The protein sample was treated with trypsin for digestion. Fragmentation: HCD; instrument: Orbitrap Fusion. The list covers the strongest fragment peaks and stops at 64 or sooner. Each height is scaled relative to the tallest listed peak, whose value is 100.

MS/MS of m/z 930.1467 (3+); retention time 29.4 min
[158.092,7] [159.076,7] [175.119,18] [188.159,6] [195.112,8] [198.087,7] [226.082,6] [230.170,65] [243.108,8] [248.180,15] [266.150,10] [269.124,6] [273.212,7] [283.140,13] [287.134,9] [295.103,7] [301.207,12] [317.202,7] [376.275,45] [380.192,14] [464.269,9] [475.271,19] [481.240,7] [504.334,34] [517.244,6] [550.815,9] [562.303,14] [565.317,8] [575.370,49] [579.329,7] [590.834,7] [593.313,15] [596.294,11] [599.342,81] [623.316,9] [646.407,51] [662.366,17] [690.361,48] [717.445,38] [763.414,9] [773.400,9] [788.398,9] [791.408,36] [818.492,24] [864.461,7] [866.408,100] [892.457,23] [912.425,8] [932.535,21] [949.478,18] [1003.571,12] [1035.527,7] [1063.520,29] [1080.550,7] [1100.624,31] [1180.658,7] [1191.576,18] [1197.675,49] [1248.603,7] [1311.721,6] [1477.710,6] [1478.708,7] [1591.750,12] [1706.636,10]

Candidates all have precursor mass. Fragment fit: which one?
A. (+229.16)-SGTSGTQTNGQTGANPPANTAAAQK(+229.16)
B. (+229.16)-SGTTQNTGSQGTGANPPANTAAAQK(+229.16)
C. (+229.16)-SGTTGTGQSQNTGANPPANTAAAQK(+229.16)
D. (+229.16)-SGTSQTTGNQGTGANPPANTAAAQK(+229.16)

D

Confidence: almost certain
Fragment assignments: 599.342 y(10)^2, 230.170 intact tag, 646.407 y(4), 575.370 y(3), 1197.675 y(10), 690.361 b(5), 376.275 y(1), 717.445 y(5), 791.408 b(6), 504.334 y(2), 1100.624 y(9), 1063.520 b(9), 818.492 y(6), 892.457 b(7), 932.535 y(7), 475.271 b(3), 1191.576 b(10), 949.478 b(8), 662.366 a(5), 562.303 b(4), 380.192 internal ANPP, 283.140 internal ANP, 1591.750 b(15), 1003.571 y(8), 266.150 internal PPA, 550.815 y(9)^2, 763.414 a(6), 287.134 internal QGT, 773.400 b(6)-H2O, 243.108 internal NQ, 195.112 internal PP, 159.076 internal GT, 864.461 a(7), 590.834 y(10)-NH3^2, 317.202 b(1), 1248.603 b(11), 481.240 internal PPANT, 1180.658 y(10)-NH3, 1035.527 a(9), 1478.708 b(14) 13C, 269.124 internal QGT-H2O, 1311.721 y(11), 1477.710 b(14)